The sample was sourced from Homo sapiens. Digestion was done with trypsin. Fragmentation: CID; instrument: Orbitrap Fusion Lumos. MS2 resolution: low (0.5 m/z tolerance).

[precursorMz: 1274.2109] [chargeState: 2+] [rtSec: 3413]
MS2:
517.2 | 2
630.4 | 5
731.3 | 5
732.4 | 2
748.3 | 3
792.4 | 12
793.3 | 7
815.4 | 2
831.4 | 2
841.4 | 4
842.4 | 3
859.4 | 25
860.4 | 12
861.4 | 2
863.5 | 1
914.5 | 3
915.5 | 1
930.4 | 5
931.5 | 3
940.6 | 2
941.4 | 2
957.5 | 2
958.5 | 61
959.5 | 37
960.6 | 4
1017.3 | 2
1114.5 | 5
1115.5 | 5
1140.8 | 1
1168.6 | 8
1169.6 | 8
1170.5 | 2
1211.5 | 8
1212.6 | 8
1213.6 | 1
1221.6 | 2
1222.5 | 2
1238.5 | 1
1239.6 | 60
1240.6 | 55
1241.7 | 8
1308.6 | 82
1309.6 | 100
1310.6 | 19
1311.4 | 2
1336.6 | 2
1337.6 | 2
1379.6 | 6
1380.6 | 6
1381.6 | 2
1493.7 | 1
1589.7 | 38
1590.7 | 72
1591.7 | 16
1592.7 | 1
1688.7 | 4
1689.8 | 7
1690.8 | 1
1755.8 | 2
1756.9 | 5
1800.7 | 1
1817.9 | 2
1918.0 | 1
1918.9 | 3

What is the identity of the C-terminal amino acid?
Arginine (R)

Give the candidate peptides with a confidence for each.
1) [+229.1629]-EGTLTQVPLAPPPPGAPPSPAPAR 99%

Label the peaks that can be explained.
792.4  y8
863.5  y9 +A
1114.5  y12 +PPG
1211.5  y13 +P
1308.6  y14 +P
1379.6  y15 +A
1589.7  y17 +PL
1688.7  y18 +V
517.2  b3 +[+229.1629]-EGT
630.4  b4 +L
731.3  b5 +T
859.4  b6 +Q
958.5  b7 +V
1168.6  b9 +PL
1239.6  b10 +A
1755.8  b16
841.4  b6-H2O
940.6  b7-H2O
1221.6  b10-H2O
1222.5  b10-NH3
930.4  a7
732.4  b5 isotope
793.3  y8 isotope
860.4  b6 isotope
959.5  b7 isotope
1240.6  b10 isotope

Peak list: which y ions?
y8, y9, y12, y13, y14, y15, y17 and y18.

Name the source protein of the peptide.
Protein PRRC2A (PRRC2A, P48634), residues 1129 to 1152.

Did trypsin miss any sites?
Count: 0.

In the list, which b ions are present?
b3, b4, b5, b6, b7, b9, b10 and b16.